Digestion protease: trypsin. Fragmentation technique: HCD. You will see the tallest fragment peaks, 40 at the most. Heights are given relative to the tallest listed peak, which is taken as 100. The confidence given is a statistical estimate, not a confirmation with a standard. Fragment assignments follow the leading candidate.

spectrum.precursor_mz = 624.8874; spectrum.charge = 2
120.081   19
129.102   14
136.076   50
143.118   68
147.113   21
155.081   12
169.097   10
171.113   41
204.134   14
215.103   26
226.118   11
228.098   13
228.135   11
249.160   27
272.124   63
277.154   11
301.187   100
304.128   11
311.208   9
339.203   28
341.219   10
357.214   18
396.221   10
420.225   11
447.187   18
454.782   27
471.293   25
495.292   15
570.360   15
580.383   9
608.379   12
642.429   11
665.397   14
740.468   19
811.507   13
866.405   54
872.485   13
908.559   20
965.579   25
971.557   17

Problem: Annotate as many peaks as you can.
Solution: 147.113 y1 | 204.134 y2 | 301.187 y3 | 471.293 y5 | 570.360 y6 | 740.468 y8 | 811.507 y9 | 908.559 y10 | 454.782 y10++ | 965.579 y11 | 171.113 b2 | 341.219 b4 | 129.102 y1-H2O | 143.118 a2 | 155.081 int(GP) | 169.097 int(PA) | 226.118 int(GPA) | 339.203 int(IGPA) | 495.292 int(PAGLVG)

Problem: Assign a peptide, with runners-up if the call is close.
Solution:
* GIIGPAGLVGLPGK, 0.99